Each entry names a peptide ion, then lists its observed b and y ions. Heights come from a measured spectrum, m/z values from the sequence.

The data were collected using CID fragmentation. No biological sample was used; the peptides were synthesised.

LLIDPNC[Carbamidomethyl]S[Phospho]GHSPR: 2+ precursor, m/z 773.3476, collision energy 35
227.175|8% b2
272.172|14% y2
340.259|6% b3
359.204|19% y3
360.645|3% y6^2+
440.660|9% y7^2+
455.286|35% b4
496.263|10% y4
497.682|50% y8^2+
546.208|100% y9^2+
552.339|3% b5
553.284|16% y5
594.249|18% b10^2+
603.721|54% y10^2+
637.765|13% b11^2+
660.264|34% y11^2+
666.382|39% b6
686.292|20% b12^2+
716.806|23% y12^2+
720.282|41% y6
826.413|10% b7
880.313|6% y7
993.411|45% b8
994.356|17% y8
1050.433|5% b9
1091.409|68% y9
1187.491|8% b10
1206.436|8% y10
1274.524|11% b11
1319.520|3% y11
1371.576|2% b12

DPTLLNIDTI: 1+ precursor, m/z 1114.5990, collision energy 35
427.219|3% b4
540.303|18% b5
575.304|3% y5
654.346|20% b6
688.388|7% y6
767.430|100% b7
801.472|4% y7
882.457|27% b8
902.519|2% y8
983.504|52% b9
999.572|2% y9

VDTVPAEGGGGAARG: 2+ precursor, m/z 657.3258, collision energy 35
215.103|1% b2
316.150|7% b3
415.219|10% b4
450.220|17% y11^2+
488.258|1% y6
499.754|2% y12^2+
512.271|3% b5
545.279|2% y7
550.278|2% y13^2+
583.309|2% b6
602.300|8% y8
619.810|4% b14^2+
712.351|2% b7
731.343|4% y9
802.380|11% y10
899.433|100% y11
998.501|1% y12
1099.549|1% y13

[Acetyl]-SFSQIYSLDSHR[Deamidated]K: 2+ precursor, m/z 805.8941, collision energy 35
277.118|9% b2
304.198|4% y2
364.150|23% b3
441.257|5% y3
492.209|49% b4
503.751|3% y8^2+
528.289|36% y4
605.293|75% b5
624.323|10% y10^2+
643.316|26% y5
654.299|19% b11^2+
667.839|10% y11^2+
732.841|18% b12^2+
741.373|21% y12^2+
756.400|39% y6
768.356|36% b6
843.432|48% y7
855.388|7% b7
968.472|4% b8
1006.495|100% y8
1119.579|33% y9
1170.531|2% b10
1247.638|1% y10
1307.590|11% b11
1464.675|7% b12
1481.738|2% y12

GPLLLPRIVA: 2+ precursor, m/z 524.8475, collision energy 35
155.081|1% b2
189.123|1% y2
268.166|10% b3
381.250|19% b4
430.789|3% b8^2+
447.810|2% y8^2+
458.309|2% y4
480.324|57% b9^2+
494.334|64% b5
496.337|3% y9^2+
555.361|100% y5
591.386|1% b6
668.445|54% y6
747.488|2% b7
781.529|22% y7
860.572|6% b8
894.614|4% y8
959.640|1% b9

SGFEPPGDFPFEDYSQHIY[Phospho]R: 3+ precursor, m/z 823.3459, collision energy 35
292.129|2% b3
421.172|6% b4
767.822|2% y11^2+
787.326|1% b8
796.350|1% y5
841.356|4% y12^2+
927.380|1% y14^2+
975.907|15% y15^2+
1024.433|100% y16^2+
1025.944|22% b18^2+
1088.954|2% y17^2+

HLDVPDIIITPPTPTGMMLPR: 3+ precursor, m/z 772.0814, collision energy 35
251.150|4% b2
452.250|35% b8^2+
465.246|4% b4
502.257|9% y9^2+
508.792|52% b9^2+
550.783|22% y10^2+
559.316|100% b10^2+
599.310|74% y11^2+
607.843|9% b11^2+
649.833|9% y12^2+
677.325|13% b6
704.358|17% y6
706.375|13% y13^2+
755.419|35% b14^2+
762.917|52% y14^2+
790.409|35% b7
876.973|4% y16^2+
902.459|4% y8
903.493|65% b8
925.499|4% y17^2+
975.034|4% y18^2+
1016.578|35% b9
1022.036|4% b19^2+
1032.547|9% y19^2+
1100.559|17% y10
1117.625|87% b10
1197.612|17% y11
1298.660|4% y12

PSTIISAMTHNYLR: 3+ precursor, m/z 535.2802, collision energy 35
175.119|3% y1
185.092|8% b2
226.137|5% y3^2+
286.140|5% b3
288.203|3% y2
351.688|9% y5^2+
399.224|8% b4
402.212|9% y6^2+
451.266|6% y3
467.732|69% y7^2+
503.250|24% y8^2+
512.308|11% b5
520.266|6% b10^2+
546.766|49% y9^2+
565.309|17% y4
577.287|2% b11^2+
599.340|3% b6
603.308|93% y10^2+
658.819|2% b12^2+
659.850|62% y11^2+
670.377|3% b7
702.368|15% y5
710.374|75% y12^2+
715.361|7% b13^2+
753.890|100% y13^2+
801.417|2% b8
803.416|11% y6
934.456|5% y7
1005.493|3% y8
1092.526|5% y9
1205.609|2% y10

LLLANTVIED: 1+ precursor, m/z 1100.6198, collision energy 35
340.259|4% b3
411.297|7% b4
525.340|9% b5
576.288|4% y5
626.387|9% b6
690.330|30% y6
725.456|58% b7
761.368|16% y7
838.540|51% b8
874.452|16% y8
967.582|100% b9
987.536|4% y9

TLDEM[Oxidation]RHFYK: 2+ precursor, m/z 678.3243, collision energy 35
310.176|22% y2
330.166|11% b3
450.206|11% b7^2+
457.245|17% y3
513.745|61% y7^2+
523.740|50% b8^2+
571.258|28% y8^2+
594.303|11% y4
605.271|100% b9^2+
627.800|11% y9^2+
762.345|11% b6
897.440|17% y6
899.404|22% b7
1046.472|28% b8
1141.510|6% y8
1209.536|17% b9

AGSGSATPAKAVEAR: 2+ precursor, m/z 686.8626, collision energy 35
246.156|19% y2
360.151|1% b5
375.199|4% y3
421.248|4% y8^2+
450.233|1% b11^2+
471.772|4% y9^2+
474.267|5% y4
507.291|2% y10^2+
532.236|4% b7
545.304|14% y5
550.807|4% y11^2+
579.317|9% y12^2+
622.833|15% y13^2+
651.344|5% y14^2+
673.399|6% y6
744.436|4% y7
828.421|2% b10
841.489|100% y8
899.458|4% b11
942.537|28% y9
998.527|4% b12
1013.574|11% y10
1100.606|3% y11
1127.569|24% b13
1198.606|2% b14